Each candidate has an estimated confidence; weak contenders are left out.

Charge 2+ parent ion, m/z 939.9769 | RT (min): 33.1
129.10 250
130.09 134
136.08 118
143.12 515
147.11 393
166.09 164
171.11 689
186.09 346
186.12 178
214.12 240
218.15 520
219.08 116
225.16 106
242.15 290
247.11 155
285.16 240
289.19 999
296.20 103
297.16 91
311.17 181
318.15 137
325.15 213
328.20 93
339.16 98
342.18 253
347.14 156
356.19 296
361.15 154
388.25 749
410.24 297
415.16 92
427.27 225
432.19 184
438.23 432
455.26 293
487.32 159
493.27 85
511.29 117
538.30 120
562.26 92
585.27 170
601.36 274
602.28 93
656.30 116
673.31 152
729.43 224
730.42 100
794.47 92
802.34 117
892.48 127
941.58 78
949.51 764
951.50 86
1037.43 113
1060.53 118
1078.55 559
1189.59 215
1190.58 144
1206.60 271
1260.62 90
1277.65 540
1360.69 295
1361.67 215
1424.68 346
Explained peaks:
y(3): 289.19
y(9): 949.51
y(4): 388.25
b(2): 171.11
y(10): 1078.55
y(12): 1277.65
y(2): 218.15
a(2): 143.12
b(5)-NH3: 438.23
y(1): 147.11
y(13): 1424.68
int. AN: 186.09
b(4): 356.19
b(5): 455.26
b(3): 242.15
y(6): 601.36
y(11): 1206.60
int. QNV: 342.18
y(1)-H2O: 129.10
int. ANV: 285.16
int. NV: 214.12
a(5): 427.27
y(7): 729.43
y(11)-NH3: 1189.59
int. ANVM(+15.99): 432.19
int. NV-CO: 186.12
b(6)-NH3: 585.27
y(5): 487.32
int. M(+15.99)AQ: 347.14
int. VM(+15.99): 247.11
int. NVM(+15.99): 361.15
int. VM(+15.99)A: 318.15
y(1)-NH3: 130.09
y(8): 892.48
b(6)-CH4SO: 538.30
Y immonium: 136.08
y(10)-H2O: 1060.53
int. M(+15.99)A: 219.08
b(7)-NH3: 656.30
b(4)-NH3: 339.16
a(4): 328.20
y(12)-NH3: 1260.62
Proposed sequence: GIANVM(+15.99)AQEGYQNVVAAK - 0.99
Mass error: +4.6 ppm; Backbone bonds with an ion: 16 of 17; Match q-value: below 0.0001; Observed mass: 1877.939 Da; Residues whose order the peaks leave open: G1-I2

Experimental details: The proteins had been digested by trypsin. MS/MS on Q Exactive, fragmentation by HCD.